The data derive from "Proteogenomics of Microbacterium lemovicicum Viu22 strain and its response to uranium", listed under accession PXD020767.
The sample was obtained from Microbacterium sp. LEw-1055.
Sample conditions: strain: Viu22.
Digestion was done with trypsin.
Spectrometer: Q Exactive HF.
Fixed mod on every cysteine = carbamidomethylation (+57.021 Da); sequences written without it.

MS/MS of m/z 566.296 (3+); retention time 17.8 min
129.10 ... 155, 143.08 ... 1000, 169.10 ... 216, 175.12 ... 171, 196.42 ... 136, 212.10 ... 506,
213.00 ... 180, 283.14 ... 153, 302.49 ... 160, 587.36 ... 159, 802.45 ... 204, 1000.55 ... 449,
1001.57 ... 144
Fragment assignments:
  143.08 b2
  212.10 int. PN
  1000.55 y9
  169.10 int. AP
  802.45 y7
  175.12 y1
  587.36 y5
  283.14 int. APN
Possible sequences: {"AAAPNASNPTTNIKNGR": "high"}
Mods: none
Molecular formula: C69H117N25O25
Theoretical neutral mass: 1695.8652 Da
Cleavages seen: 5 of 16
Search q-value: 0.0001
Precursor neutral mass: 1695.866 Da